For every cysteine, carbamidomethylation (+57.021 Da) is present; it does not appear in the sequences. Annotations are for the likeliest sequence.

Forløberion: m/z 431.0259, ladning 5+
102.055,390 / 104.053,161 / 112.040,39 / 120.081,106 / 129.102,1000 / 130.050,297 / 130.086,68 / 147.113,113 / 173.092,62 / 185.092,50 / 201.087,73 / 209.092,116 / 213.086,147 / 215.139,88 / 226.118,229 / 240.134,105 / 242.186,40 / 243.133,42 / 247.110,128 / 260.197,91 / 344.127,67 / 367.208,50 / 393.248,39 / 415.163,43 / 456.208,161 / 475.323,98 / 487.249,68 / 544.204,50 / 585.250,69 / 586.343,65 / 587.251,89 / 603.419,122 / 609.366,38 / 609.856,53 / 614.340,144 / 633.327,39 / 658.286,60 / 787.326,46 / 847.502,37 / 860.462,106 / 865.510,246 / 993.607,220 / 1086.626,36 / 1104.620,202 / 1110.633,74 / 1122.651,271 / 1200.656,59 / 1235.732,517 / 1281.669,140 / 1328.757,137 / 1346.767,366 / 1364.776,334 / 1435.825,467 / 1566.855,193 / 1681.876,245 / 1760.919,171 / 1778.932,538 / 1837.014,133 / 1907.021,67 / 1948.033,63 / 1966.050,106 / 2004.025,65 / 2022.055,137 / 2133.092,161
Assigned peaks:
102.055	a1
104.053	immonium M
120.081	immonium F
129.102	y1-18
130.086	y1-17
147.113	y1
1760.919	y15-18
1778.932	y15
1907.021	y16
2004.025	y17-18
2022.055	y17
Candidates, best first:
- EDKQMTLESILQGFPRMK - 45%
- another sequence or form - 55%

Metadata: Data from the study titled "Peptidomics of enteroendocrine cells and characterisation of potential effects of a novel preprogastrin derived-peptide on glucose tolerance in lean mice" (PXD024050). Sample: Mus musculus. Data were acquired on peptides that had not been treated with a protease. Spectra were acquired on Q Exactive.